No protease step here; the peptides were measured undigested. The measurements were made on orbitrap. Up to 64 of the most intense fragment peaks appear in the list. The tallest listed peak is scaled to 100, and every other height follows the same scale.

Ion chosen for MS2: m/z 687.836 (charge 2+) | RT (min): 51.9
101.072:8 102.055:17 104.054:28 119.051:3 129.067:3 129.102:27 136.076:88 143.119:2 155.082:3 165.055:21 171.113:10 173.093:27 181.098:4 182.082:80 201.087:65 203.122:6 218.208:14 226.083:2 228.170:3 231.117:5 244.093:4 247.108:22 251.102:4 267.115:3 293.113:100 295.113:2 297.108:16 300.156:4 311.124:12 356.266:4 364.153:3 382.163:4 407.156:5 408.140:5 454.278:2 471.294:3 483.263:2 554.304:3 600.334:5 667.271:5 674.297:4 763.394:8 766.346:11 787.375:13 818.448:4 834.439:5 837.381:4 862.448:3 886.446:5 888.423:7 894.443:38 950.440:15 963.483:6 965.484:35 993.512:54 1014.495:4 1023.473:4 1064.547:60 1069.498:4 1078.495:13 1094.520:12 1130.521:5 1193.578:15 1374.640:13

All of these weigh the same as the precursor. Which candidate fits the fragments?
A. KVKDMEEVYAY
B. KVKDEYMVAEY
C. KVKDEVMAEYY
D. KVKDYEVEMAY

Answer: B, KVKDEYMVAEY.

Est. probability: 0.99
Peak labels: 102.055 (imm E), 104.054 (imm M), 136.076 (imm Y), 143.119 (int(VA-CO)), 171.113 (int(VA)), 173.093 (int(AE-CO)), 182.082 (y1+), 201.087 (int(AE)), 203.122 (int(MV-CO)), 228.170 (b2+), 231.117 (int(MV)), 267.115 (int(YM-CO)), 293.113 (y2-H2O+), 295.113 (int(YM)), 300.156 (int(VAE)), 311.124 (y2+), 356.266 (b3+), 364.153 (y3-H2O+), 382.163 (y3+), 408.140 (int(DEY)), 471.294 (b4+), 600.334 (b5+), 763.394 (b6+), 894.443 (b7+), 993.512 (b8+), 1064.547 (b9+), 1193.578 (b10+)
Probably mixed in: ASM[Oxidation]PRDIYQDY (2+, m/z 687.81): 297.108 (y2+), 674.297 (b6+), 787.375 (b7+), 950.440 (b8+), 1069.498 (y8+), 1078.495 (b9+)